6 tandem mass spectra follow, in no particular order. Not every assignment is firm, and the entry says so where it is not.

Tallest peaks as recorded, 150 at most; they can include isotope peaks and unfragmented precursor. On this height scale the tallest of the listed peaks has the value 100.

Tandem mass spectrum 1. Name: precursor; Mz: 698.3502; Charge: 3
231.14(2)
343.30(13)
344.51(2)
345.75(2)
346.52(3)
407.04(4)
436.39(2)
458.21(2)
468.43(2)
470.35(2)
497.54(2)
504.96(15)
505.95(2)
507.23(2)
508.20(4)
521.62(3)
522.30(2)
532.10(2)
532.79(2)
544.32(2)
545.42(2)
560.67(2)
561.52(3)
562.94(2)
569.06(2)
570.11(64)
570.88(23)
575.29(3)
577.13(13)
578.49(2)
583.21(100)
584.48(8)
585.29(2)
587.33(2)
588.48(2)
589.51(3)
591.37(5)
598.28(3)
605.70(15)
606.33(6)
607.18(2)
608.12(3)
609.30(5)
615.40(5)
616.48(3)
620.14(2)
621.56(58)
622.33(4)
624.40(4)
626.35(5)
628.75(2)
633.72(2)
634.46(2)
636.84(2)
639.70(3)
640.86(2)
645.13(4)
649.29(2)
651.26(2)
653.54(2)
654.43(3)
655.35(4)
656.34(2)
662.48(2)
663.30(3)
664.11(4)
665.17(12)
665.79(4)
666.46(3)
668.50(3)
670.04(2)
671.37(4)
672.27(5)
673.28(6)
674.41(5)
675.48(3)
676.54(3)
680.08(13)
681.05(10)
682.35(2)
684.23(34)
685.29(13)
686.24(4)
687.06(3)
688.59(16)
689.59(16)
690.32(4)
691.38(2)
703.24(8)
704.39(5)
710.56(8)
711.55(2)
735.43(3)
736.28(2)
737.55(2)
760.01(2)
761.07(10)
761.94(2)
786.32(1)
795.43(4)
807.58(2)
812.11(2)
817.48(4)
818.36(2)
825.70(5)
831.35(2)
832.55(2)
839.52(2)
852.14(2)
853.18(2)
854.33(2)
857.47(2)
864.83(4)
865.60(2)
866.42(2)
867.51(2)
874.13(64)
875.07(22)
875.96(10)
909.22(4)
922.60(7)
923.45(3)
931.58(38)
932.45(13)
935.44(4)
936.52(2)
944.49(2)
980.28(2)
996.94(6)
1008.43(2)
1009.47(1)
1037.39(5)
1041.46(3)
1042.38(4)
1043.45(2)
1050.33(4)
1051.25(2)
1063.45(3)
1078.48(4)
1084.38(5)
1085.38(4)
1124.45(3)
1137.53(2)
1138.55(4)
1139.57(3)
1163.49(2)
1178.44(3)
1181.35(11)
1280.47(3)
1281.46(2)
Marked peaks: [(343.30, "y3"), (684.23, "y6"), (504.96, "y9++"), (1137.53, "y10"), (710.56, "y13++"), (761.07, "y14++"), (874.13, "y16++"), (583.21, "y16+++"), (931.58, "y17++"), (621.56, "y17+++"), (665.17, "y18+++"), (673.28, "b6"), (1084.38, "b10"), (1181.35, "b11"), (1280.47, "b12"), (570.11, "y5-NH3"), (577.13, "y16-H2O+++"), (685.29, "y6 iso1"), (1085.38, "b10 iso1"), (1281.46, "b12 iso1")]
Interpretation: VMDPETPKGEPVKPEDAPR at M+1, confident
Formula: C90H146N24O31S

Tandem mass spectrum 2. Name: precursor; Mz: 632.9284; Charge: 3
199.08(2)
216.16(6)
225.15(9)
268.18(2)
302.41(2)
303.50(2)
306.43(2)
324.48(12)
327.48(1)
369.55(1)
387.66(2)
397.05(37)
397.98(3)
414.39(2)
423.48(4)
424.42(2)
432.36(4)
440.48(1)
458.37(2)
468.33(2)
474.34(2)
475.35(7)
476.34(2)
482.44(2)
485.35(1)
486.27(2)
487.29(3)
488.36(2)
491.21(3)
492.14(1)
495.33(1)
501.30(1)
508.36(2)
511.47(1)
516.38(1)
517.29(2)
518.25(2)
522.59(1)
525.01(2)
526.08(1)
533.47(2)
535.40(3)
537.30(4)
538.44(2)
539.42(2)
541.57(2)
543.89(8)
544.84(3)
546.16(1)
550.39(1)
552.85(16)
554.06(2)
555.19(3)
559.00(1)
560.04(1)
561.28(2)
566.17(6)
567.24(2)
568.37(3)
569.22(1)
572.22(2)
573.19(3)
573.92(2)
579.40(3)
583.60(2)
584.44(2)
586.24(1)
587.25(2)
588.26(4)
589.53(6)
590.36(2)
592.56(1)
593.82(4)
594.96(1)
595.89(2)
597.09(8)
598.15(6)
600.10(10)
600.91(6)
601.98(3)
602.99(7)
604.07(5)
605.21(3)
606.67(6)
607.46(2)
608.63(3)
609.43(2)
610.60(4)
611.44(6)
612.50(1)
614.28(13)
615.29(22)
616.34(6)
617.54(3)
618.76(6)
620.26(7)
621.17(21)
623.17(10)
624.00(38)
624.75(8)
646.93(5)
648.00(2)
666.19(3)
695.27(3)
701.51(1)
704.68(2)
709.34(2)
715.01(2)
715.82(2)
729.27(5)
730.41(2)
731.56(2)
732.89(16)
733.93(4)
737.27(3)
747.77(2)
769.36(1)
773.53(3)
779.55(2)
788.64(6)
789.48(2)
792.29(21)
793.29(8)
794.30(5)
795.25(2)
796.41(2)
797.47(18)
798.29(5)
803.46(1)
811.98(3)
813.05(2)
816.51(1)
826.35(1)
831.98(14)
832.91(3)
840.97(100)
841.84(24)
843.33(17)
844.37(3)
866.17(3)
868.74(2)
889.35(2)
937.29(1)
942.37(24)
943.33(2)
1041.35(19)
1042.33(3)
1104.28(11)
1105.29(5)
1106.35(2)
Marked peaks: [(566.17, "y5"), (792.29, "y7"), (397.05, "y7++"), (732.89, "y14++"), (797.47, "y15++"), (840.97, "y16++"), (216.16, "b2"), (1104.28, "b11"), (552.85, "b11++"), (831.98, "y16-H2O++"), (543.89, "b11-H2O++"), (567.24, "y5 iso1"), (793.29, "y7 iso1"), (1105.29, "b11 iso1")]
Interpretation: SQSEGDAKDGEPEAAC[+45.9877]QK at M+1, fairly confident
Formula: C73H118N22O33S2

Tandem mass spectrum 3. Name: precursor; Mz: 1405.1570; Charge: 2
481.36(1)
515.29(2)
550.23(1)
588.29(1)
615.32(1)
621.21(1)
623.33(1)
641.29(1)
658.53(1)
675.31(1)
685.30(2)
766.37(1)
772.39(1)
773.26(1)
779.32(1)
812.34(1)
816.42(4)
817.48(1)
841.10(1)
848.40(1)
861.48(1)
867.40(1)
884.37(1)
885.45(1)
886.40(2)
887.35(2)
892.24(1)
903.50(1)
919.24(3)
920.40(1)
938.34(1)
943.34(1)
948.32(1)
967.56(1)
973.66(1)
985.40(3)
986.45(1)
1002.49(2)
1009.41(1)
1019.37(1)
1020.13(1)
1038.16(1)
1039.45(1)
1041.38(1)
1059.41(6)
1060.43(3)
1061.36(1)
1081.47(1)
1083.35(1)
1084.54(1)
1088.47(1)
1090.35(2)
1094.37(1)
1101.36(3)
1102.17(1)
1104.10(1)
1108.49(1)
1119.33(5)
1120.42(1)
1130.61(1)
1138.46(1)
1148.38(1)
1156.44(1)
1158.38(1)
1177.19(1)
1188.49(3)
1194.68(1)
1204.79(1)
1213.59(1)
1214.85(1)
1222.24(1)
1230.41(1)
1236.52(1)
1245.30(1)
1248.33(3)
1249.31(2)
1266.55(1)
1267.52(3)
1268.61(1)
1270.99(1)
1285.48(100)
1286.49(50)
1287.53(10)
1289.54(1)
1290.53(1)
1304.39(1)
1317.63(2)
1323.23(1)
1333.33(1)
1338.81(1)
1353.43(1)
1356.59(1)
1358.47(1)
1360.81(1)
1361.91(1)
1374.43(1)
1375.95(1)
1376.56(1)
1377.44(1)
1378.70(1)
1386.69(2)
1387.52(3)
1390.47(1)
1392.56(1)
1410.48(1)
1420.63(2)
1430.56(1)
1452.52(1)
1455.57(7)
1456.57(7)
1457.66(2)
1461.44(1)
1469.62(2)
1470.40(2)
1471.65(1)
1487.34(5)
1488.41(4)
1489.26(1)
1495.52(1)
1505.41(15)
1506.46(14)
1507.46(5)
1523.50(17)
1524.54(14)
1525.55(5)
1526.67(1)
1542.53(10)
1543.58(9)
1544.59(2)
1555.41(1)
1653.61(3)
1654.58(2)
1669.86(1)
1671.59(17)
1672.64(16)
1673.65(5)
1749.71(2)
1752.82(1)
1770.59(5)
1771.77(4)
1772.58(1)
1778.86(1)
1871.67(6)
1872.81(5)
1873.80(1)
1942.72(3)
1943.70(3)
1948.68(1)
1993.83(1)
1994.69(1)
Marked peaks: [(515.29, "y5"), (685.30, "y7"), (816.42, "y8"), (1059.41, "y10"), (1188.49, "y11"), (1285.48, "y12"), (1455.57, "y14"), (1542.53, "y15"), (1671.59, "y16"), (1770.59, "y17"), (1871.67, "y18"), (1942.72, "y19"), (1523.50, "b16"), (985.40, "y9-NH3"), (1267.52, "y12-H2O"), (1653.61, "y16-H2O"), (919.24, "b10-H2O"), (1119.33, "b12-H2O"), (1248.33, "b13-H2O"), (1505.41, "b16-H2O"), (817.48, "y8 iso1"), (920.40, "b10-H2O iso1"), (986.45, "y9-NH3 iso1"), (1060.43, "y10 iso1"), (1120.42, "b12-H2O iso1"), (1249.31, "b13-H2O iso1"), (1268.61, "y12-H2O iso1"), (1286.49, "y12 iso1"), (1456.57, "y14 iso1"), (1506.46, "b16-H2O iso1"), (1524.54, "b16 iso1"), (1543.58, "y15 iso1"), (1654.58, "y16-H2O iso1"), (1672.64, "y16 iso1"), (1771.77, "y17 iso1"), (1872.81, "y18 iso1"), (1943.70, "y19 iso1")]
Interpretation: FSEDAATGSATVESGIPEGWMGLDVGPK at M+1, confident
Formula: C122H186N30O44S

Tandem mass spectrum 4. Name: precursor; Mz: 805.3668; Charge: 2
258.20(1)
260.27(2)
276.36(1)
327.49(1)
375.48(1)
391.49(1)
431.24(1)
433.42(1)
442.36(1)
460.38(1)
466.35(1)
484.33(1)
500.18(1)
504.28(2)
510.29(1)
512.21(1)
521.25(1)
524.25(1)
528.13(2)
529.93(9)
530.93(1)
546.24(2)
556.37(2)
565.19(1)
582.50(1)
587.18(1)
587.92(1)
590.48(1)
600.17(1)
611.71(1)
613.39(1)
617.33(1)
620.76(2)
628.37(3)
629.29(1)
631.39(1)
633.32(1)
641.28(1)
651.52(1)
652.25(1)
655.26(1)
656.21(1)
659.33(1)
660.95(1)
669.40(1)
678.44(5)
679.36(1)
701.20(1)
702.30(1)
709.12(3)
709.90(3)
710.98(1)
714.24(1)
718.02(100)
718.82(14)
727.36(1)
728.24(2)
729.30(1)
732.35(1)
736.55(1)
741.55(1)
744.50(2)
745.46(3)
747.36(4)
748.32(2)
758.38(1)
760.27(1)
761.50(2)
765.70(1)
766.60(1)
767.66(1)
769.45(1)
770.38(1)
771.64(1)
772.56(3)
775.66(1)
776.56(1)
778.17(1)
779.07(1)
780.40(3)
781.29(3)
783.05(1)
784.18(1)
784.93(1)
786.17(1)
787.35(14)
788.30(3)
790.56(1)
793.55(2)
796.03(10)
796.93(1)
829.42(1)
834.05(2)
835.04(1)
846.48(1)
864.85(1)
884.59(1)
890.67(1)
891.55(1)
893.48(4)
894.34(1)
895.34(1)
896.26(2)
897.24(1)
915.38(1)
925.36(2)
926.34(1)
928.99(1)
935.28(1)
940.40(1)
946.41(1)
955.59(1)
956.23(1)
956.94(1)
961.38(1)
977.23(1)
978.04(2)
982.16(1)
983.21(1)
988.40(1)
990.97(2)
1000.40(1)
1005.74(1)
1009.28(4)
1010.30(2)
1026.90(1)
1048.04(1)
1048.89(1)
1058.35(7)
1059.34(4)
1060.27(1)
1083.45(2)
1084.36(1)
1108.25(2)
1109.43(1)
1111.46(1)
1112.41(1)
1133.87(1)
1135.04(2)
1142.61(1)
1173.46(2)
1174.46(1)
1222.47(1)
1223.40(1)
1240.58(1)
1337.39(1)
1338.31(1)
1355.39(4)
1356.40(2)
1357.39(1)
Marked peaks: [(780.40, "y6"), (1009.28, "y8"), (718.02, "y12++"), (761.50, "y13++"), (796.03, "parent-H2O++"), (1010.30, "y8 iso1")]
Interpretation: SSPN[+0.9840]NVNDQQTFEK at M+1, tentative / SSPNNVN[+0.9840]DQQTFEK at M+1, doubtful / SSPNN[+0.9840]VNDQQTFEK at M+1, doubtful

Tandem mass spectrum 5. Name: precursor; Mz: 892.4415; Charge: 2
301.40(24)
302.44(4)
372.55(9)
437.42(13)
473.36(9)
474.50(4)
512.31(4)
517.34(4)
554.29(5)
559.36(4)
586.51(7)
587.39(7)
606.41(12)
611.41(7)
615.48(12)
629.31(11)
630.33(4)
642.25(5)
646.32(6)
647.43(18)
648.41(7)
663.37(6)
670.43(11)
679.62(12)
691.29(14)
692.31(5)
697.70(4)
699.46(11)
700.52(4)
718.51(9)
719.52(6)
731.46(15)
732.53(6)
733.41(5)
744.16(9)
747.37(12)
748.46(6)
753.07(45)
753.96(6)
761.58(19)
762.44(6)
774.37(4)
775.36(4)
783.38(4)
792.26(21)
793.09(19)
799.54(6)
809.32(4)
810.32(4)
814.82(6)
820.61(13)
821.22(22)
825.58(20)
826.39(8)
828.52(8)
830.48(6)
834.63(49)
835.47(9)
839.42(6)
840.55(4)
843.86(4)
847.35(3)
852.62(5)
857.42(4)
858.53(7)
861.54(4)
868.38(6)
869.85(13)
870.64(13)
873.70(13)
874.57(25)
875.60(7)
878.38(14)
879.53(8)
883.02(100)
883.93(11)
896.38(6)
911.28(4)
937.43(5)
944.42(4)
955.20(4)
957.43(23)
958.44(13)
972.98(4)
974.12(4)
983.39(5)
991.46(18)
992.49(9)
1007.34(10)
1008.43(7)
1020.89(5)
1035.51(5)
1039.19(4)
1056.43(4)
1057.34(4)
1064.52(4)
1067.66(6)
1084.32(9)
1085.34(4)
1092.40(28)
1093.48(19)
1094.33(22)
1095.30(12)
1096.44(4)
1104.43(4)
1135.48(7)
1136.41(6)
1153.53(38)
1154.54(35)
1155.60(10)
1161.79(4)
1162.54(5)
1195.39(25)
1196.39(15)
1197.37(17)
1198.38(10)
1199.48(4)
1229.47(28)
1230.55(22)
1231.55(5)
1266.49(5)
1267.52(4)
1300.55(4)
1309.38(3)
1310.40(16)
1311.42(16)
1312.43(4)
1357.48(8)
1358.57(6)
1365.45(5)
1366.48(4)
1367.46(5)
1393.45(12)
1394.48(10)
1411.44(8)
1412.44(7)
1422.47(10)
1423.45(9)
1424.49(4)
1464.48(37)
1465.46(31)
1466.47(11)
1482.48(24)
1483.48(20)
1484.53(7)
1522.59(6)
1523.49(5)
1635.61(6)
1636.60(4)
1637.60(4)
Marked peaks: [(473.36, "y5"), (699.46, "y7"), (991.46, "y9"), (1092.40, "y10"), (1229.47, "y11"), (615.48, "y11++"), (1300.55, "y12"), (1357.48, "y13"), (753.07, "y14++"), (834.63, "y15++"), (554.29, "b5"), (691.29, "b6"), (792.26, "b7"), (955.20, "b8"), (1084.32, "b9"), (1197.37, "b10"), (1310.40, "b11"), (1411.44, "b12"), (1482.48, "b13"), (810.32, "y8-H2O"), (1393.45, "b12-H2O"), (1464.48, "b13-H2O"), (883.02, "parent-H2O++"), (692.31, "b6 iso1"), (700.52, "y7 iso1"), (992.49, "y9 iso1"), (1085.34, "b9 iso1"), (1093.48, "y10 iso1"), (1198.38, "b10 iso1"), (1230.55, "y11 iso1"), (1311.42, "b11 iso1"), (1358.57, "y13 iso1"), (1394.48, "b12-H2O iso1"), (1412.44, "b12 iso1"), (1465.46, "b13-H2O iso1"), (1483.48, "b13 iso1")]
Interpretation: DYFGAHTYELLTAPGK at M+1, confident
Formula: C83H119N19O25

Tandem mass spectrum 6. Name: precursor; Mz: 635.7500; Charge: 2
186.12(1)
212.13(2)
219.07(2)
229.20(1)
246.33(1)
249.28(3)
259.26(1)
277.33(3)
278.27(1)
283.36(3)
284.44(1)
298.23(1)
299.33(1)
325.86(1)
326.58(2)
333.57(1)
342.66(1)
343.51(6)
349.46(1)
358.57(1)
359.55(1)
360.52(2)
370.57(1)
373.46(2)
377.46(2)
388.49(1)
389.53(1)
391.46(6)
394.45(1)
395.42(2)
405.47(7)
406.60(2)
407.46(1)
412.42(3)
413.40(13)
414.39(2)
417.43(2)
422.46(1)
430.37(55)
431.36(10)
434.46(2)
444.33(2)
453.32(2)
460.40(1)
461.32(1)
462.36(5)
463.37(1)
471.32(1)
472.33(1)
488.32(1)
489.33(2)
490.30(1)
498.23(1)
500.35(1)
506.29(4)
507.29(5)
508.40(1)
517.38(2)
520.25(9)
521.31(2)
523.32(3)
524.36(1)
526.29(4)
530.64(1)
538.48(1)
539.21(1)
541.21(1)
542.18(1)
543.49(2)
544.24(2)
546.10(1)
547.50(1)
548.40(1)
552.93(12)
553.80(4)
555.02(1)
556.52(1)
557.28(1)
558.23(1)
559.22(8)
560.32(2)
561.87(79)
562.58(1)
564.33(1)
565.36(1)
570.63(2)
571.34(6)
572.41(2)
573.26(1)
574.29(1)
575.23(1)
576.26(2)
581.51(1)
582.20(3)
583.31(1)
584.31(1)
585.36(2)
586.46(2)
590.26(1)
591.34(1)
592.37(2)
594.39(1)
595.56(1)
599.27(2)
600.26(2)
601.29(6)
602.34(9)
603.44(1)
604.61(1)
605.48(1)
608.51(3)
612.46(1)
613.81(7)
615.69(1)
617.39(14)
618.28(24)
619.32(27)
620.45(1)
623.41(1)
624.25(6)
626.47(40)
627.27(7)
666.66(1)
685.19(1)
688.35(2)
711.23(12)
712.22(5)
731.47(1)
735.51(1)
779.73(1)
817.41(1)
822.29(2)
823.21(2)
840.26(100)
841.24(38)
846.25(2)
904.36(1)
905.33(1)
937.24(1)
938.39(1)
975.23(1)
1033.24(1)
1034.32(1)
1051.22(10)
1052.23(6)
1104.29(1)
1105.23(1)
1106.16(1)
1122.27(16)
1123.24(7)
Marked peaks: [(219.07, "y2"), (430.37, "y4"), (559.22, "y5"), (453.32, "b4"), (582.20, "b5"), (711.23, "b6"), (840.26, "b7"), (1051.22, "b9"), (1122.27, "b10"), (561.87, "b10++"), (822.29, "b7-H2O"), (552.93, "b10-H2O++"), (626.47, "parent-H2O++"), (431.36, "y4 iso1"), (560.32, "y5 iso1"), (712.22, "b6 iso1"), (841.24, "b7 iso1"), (1052.23, "b9 iso1"), (1123.24, "b10 iso1")]
Interpretation: HEGEEEEPNAE at M+1, confident
Formula: C50H72N14O25

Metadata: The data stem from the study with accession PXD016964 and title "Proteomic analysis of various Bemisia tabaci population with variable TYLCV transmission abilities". The sample material stems from Bemisia tabaci. Experimental condition: material: whole adult insects; medium: cotton seedlings. Proteins were cut into peptides with trypsin. The spectra were recorded on LTQ Orbitrap Velos. Fragments were measured at unit resolution, so match them within 0.5 m/z.